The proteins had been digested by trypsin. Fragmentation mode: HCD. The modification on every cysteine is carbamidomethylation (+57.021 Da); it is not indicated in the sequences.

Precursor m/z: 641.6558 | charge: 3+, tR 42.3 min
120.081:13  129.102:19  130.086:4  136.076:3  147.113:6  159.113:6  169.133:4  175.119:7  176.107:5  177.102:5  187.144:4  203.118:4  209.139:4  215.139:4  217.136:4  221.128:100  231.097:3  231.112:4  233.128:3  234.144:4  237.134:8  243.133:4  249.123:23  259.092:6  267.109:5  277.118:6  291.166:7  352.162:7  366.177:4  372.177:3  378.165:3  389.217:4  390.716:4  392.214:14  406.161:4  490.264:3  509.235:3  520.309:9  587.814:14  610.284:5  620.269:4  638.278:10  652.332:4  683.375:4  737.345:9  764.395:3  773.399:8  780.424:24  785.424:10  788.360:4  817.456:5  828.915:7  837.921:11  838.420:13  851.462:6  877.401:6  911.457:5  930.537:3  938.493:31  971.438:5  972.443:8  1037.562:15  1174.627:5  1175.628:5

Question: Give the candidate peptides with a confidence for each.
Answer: TFEELEHVSAPYKTGSK
Estimated confidence: secure, 99%

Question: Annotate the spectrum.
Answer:
147.11 y1
234.14 y2
291.17 y3
392.21 y4
520.31 y5
683.38 y6
780.42 y7
390.72 y7++
851.46 y8
938.49 y9
1037.56 y10
1174.63 y11
587.81 y11++
652.33 y12++
773.40 y14++
837.92 y15++
911.46 y16++
249.12 b2
378.17 b3
129.10 y1-H2O
130.09 y1-NH3
764.40 y14-H2O++
828.92 y15-H2O++
231.11 b2-H2O
221.13 a2
209.14 int(HV-CO)
215.14 int(EL-CO)
231.10 int(EE-CO)
237.13 int(HV)
243.13 int(EL)
259.09 int(EE)
267.11 int(EH)
277.12 int(FE)
366.18 int(EHV)
372.18 int(EEL)
389.22 int(PYK)
406.16 int(FEE)
490.26 int(PYKT)
509.24 int(ELEH)
120.08 F immonium
136.08 Y immonium
838.42 y15++ isotope
1175.63 y11 isotope

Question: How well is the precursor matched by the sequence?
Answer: Computed m/z 641.6547, giving +1.8 ppm error.